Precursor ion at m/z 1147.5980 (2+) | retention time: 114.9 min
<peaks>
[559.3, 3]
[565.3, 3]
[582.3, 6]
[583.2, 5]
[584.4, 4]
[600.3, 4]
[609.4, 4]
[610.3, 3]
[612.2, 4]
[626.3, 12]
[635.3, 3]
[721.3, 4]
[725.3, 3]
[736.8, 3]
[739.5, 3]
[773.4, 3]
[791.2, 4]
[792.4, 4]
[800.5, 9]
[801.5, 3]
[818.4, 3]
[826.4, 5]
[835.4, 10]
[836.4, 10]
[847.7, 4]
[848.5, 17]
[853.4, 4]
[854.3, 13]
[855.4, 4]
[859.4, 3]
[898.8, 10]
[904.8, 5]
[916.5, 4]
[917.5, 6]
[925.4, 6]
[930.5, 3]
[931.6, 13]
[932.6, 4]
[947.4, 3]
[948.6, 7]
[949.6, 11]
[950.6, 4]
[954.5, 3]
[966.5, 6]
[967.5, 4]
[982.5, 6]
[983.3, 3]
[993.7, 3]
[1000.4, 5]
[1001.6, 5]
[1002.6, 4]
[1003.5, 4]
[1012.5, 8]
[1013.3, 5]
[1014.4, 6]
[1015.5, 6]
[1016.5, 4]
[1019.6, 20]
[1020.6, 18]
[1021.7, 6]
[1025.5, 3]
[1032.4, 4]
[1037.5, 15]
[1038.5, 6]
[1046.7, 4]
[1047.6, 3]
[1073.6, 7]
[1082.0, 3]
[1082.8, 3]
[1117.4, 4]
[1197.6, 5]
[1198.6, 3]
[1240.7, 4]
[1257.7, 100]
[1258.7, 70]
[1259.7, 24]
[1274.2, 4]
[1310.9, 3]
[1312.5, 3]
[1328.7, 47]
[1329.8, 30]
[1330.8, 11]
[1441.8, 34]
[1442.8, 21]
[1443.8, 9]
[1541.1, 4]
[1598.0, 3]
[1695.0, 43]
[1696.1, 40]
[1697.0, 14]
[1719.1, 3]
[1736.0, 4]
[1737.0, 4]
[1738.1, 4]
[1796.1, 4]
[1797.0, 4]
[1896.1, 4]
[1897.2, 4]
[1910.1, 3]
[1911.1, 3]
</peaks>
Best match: DGVINTPGVLAPNDMKLC[Carbamidomethyl]GPLI 0.99
Chemical formula: C100H168N26O31S2
Matched intensity: 61%
Cleavages seen: 12 of 21
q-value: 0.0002
Protein: Saccharopine dehydrogenase [NADP(+), L-glutamate-forming] (lys9, O59711)
Residues: 411-432
Precursor neutral mass: 2293.181 Da
Annotation:
- y11, 1257.7
- y11 13C, 1258.7
- y12, 1328.7
- y16, 1695.0
- y16 13C, 1696.1
- y13, 1441.8
- y12 13C, 1329.8
- y13 13C, 1442.8
- b11-H2O, 1019.6
- b11, 1037.5
- y8, 931.6
- b10-NH3, 949.6
- b9-H2O, 835.4
- y17++, 898.8
- y7, 800.5
- b10-H2O, 948.6
- b11 13C, 1038.5
- b6-H2O, 582.3
- y9, 1046.7
- b6, 600.3
- y17, 1796.1
- y11-NH3, 1240.7
- b10-NH3 13C, 950.6
- y17 13C, 1797.0
- b18, 1896.1
- y8 13C, 932.6
- b17 13C, 1737.0
- b18 13C, 1897.2
- b17, 1736.0
- y18 13C, 1911.1
- y9 13C, 1047.6
- y7 13C, 801.5
- y5, 559.3
- y15, 1598.0
- y18, 1910.1

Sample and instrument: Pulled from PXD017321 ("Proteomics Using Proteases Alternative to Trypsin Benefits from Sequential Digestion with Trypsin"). organism=Schizosaccharomyces pombe OY26. Precursors were fragmented using CID; instrument: LTQ Orbitrap Elite. The fragment scans are low resolution (about ±0.5 m/z).